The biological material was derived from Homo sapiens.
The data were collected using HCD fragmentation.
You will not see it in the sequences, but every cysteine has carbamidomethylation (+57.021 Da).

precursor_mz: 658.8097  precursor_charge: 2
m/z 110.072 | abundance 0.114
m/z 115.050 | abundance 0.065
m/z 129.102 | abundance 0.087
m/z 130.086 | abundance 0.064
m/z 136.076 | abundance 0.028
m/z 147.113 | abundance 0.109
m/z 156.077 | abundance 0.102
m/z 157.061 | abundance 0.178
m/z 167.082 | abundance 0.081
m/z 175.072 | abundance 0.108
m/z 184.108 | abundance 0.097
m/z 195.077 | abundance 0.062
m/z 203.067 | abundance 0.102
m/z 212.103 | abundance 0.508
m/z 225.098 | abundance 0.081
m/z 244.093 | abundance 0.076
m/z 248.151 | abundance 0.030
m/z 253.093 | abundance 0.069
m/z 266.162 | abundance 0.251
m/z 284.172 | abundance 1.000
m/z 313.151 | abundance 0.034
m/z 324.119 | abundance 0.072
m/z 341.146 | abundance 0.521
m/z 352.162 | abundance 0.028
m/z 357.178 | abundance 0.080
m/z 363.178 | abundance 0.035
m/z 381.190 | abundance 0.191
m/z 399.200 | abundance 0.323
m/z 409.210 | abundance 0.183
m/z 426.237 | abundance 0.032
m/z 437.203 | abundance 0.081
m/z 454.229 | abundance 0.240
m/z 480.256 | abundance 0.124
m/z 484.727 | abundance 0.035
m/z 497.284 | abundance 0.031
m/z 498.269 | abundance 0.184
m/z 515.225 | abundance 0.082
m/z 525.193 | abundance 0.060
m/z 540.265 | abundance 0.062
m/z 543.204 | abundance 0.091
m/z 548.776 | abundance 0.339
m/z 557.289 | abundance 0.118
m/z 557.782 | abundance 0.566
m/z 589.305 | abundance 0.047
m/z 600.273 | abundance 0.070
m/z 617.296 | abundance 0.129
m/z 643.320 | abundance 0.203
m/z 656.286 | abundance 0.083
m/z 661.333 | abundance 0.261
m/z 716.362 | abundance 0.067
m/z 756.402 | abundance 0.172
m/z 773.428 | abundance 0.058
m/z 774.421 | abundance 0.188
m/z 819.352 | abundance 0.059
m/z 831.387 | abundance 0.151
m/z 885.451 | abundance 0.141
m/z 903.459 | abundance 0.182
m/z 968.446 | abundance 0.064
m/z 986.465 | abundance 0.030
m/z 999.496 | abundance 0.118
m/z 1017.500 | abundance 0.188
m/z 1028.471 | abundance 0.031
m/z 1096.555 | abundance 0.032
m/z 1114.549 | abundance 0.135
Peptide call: SDPNELYVN[+0.9840]HK [0.99]
Mods: deamidation on N9; Elemental formula: C57H85N15O21; Theoretical neutral mass: 1315.6044 Da; Precursor error: +0.3 ppm; Protein: DNA-directed RNA polymerases I and III subunit RPAC1 (POLR1C, O15160); Order not shown by the fragments: S1-D2
Fragment annotation: 284.172 (y2), 557.782 (y9(2+)), 341.146 (PNE internal), 212.103 (PN internal), 548.776 (y9-H2O(2+)), 399.200 (y3), 661.333 (y5), 266.162 (y2-H2O), 454.229 (PNEL internal), 381.190 (y3-H2O), 774.421 (y6), 1017.500 (y8), 498.269 (y4), 903.459 (y7), 885.451 (y7-H2O), 1114.549 (y9), 617.296 (PNELY internal), 480.256 (y4-H2O), 999.496 (y8-H2O), 110.072 (immonium H), 147.113 (y1), 175.072 (a2), 203.067 (b2), 184.108 (PN-CO internal), 543.204 (b5), 129.102 (y1-H2O), 656.286 (b6), 515.225 (YVN[+0.9840]H internal), 225.098 (N[+0.9840]H-CO internal), 357.178 (NEL internal), 244.093 (NE internal), 253.093 (N[+0.9840]H internal), 716.362 (PNELYV internal), 130.086 (y1-NH3), 525.193 (b5-H2O), 819.352 (b7), 1096.555 (y9-H2O), 136.076 (immonium Y), 352.162 (VN[+0.9840]H internal)